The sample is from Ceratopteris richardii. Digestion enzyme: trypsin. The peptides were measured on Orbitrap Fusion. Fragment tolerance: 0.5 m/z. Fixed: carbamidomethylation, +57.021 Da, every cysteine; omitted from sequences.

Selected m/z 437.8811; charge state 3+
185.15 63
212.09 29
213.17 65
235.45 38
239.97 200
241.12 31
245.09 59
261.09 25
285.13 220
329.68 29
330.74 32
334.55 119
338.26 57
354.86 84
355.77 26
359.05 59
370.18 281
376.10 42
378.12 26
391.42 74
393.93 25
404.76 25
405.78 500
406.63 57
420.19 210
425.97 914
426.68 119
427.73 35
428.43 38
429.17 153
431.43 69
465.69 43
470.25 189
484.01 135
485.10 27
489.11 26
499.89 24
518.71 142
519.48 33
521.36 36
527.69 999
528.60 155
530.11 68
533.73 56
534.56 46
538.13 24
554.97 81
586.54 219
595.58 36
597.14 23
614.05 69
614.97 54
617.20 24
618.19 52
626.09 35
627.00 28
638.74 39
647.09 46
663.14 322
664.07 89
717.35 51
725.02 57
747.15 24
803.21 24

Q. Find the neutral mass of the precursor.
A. The calculation (m/z − 1.00728) × 3 returns 1310.621 Da.

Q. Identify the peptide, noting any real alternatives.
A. EQDEAAVVSHAR - 0.99

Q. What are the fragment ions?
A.
y4: 470.25
y5++: 285.13
y6++: 334.55
y7++: 370.18
y8++: 405.78
y10++: 527.69
b2-H2O: 239.97

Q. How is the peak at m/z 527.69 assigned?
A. m/z 527.69 = y10++; the last 10 residues (DEAAVVSHAR), charge 2+.

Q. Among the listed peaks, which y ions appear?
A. y4, y5, y6, y7, y8 and y10.

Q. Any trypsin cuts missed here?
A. No missed cleavages.